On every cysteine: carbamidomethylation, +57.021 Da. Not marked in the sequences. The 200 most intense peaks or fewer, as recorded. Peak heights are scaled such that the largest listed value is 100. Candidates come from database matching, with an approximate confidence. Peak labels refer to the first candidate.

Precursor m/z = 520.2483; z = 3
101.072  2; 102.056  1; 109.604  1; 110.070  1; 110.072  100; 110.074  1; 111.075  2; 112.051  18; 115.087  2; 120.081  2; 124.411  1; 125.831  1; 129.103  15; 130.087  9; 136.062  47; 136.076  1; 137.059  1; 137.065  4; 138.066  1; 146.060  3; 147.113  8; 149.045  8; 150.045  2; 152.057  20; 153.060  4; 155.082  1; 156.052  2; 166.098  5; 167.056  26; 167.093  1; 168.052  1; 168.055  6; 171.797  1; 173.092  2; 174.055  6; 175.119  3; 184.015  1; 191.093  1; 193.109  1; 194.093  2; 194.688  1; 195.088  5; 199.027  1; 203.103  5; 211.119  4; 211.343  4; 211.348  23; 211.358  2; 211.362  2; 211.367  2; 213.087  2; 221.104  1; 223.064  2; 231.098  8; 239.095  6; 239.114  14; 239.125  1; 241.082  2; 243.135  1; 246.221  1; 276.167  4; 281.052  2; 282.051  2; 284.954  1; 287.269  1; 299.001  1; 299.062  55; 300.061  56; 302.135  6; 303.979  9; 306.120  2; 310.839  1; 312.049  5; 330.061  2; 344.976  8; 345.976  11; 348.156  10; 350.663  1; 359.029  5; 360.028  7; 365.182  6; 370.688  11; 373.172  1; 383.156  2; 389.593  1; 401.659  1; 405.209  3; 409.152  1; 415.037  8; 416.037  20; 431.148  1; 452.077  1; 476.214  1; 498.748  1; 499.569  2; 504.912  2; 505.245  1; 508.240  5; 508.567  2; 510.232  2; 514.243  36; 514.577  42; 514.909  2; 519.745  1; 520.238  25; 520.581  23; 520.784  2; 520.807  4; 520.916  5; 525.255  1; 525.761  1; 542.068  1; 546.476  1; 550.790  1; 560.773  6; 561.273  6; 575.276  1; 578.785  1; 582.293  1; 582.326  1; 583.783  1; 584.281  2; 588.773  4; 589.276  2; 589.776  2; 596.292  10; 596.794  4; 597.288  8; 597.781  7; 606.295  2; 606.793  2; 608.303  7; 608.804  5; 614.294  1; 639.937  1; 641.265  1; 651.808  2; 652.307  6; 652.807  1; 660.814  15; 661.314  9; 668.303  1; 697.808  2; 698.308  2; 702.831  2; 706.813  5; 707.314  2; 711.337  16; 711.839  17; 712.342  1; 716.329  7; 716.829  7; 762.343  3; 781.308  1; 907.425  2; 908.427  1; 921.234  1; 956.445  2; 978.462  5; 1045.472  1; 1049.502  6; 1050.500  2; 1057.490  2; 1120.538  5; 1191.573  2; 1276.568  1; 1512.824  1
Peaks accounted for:
imm(Q): 101.072
imm(E): 102.056
imm(H): 110.072
imm(H) iso1: 111.075
y1-H2O: 129.103
y1-NH3: 130.087
y1: 147.113
a2: 211.119
b2-H2O: 221.104
b2: 239.114
internal-TEA: 302.135
y2-NH3: 348.156
y2: 365.182
internal-TEAA: 373.172
y3-H2O: 476.214
b5: 510.232
precursor-H2O 3+: 514.243
precursor-H2O 3+ iso1: 514.577
precursor-H2O 3+ iso2: 514.909
y8 2+: 525.255
y8 2+ iso1: 525.761
y9 2+: 560.773
y9 2+ iso1: 561.273
b11-H2O 2+: 588.773
b11-H2O 2+ iso1: 589.276
b11-H2O 2+ iso2: 589.776
y10 2+: 596.292
y10 2+ iso1: 596.794
b11 2+: 597.781
y11-H2O 2+: 651.808
b7: 652.307
y11 2+: 660.814
y11 2+ iso1: 661.314
b12-H2O 2+: 697.808
b12-H2O 2+ iso1: 698.308
b12 2+: 706.813
b12 2+ iso1: 707.314
y12 2+: 711.337
y12 2+ iso1: 711.839
y12 2+ iso2: 712.342
y6: 907.425
y6 iso1: 908.427
y7: 978.462
y8: 1049.502
y8 iso1: 1050.500
y9: 1120.538
y10: 1191.573
Plausible peptides:
#1 HTEAAAAQREEW(diox)K: 90%
Molecular formula: C65H99N21O24; Calculated mass: 1557.7172 Da; Precursor error: +3.8 ppm; Protein: Heterogeneous nuclear ribonucleoprotein D0 (Hnrnpd, Q60668); Residues whose order the peaks leave open: Q8-E11

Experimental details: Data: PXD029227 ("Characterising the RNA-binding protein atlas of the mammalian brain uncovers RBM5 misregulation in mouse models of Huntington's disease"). Sample origin: Mus musculus. The sample: material: brain hemisphere dissociated cells; genotype: wild type (R6/2 littermate); treatment: UV cross-linked (254 nm); extract: oligo(dT) pull-down of RNA-bound peptides; method: Q Exactive HF, C18 nanoLC, DDA. Protease for the digest: trypsin. Fragmentation mode: HCD.